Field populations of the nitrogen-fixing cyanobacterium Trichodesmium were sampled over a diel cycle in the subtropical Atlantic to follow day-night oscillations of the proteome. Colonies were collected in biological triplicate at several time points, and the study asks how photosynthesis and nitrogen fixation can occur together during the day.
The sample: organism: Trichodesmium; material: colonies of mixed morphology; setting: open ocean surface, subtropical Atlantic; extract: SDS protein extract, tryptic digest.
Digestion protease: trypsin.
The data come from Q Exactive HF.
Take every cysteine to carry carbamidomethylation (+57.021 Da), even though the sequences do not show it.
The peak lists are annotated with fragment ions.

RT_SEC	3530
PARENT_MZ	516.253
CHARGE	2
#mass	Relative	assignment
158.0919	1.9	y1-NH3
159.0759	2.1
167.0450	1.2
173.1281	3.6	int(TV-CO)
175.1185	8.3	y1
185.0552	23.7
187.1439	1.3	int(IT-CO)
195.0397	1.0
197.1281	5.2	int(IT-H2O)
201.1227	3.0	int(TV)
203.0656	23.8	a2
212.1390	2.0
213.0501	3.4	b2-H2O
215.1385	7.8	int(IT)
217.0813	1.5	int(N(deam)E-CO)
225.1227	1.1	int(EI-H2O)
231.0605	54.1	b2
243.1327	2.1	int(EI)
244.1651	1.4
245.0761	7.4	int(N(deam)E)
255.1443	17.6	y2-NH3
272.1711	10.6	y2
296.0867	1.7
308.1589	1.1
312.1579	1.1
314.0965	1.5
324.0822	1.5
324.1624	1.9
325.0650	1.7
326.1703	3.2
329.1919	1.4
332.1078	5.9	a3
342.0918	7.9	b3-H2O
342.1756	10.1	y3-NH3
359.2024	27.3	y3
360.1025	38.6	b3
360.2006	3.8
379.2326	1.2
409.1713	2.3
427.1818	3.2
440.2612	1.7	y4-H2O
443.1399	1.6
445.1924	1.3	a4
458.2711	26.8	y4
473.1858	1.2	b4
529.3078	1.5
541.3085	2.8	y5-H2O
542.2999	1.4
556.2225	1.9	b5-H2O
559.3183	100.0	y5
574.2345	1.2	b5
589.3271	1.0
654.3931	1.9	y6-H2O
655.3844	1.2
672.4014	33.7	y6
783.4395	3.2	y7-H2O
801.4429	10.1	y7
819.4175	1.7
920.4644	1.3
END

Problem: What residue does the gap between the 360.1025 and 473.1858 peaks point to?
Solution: The peaks are 113.0833 apart, matching leucine or isoleucine (L/I) with residue mass 113.0841.

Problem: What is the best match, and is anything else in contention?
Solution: DN(deam)EITVSPR
Estimated confidence: 0.95

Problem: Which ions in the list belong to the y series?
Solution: y1, y2, y3, y4, y5, y6 and y7.

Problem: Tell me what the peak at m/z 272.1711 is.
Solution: The signal at m/z 272.1711 corresponds to y2, namely the last 2 residues (PR), charge 1+.

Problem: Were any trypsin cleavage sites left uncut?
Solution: It has none.